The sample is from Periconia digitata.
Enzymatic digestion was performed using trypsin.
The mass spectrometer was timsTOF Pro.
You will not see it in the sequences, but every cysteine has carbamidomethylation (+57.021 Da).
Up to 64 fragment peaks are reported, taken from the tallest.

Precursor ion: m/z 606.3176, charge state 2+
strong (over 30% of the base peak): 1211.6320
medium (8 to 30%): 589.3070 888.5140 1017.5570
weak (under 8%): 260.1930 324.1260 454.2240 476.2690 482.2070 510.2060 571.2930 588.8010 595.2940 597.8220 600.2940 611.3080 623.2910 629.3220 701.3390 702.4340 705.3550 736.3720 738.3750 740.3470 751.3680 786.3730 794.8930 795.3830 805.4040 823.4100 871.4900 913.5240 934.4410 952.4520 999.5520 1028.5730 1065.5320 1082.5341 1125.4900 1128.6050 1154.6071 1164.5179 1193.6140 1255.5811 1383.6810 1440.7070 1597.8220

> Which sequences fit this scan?
1) GHEWIISEIK - confident

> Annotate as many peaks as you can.
260.1930,y2
324.1260,b3
476.2690,y4
510.2060,b4
595.2940,a5
623.2910,b5
702.4340,y6
736.3720,b6
805.4040,b7-18
823.4100,b7
871.4900,y7-17
888.5140,y7
934.4410,b8-18
952.4520,b8
999.5520,y8-18
1017.5570,y8
1065.5320,b9
1154.6071,y9
1211.6320,prec

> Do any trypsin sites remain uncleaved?
The peptide contains none.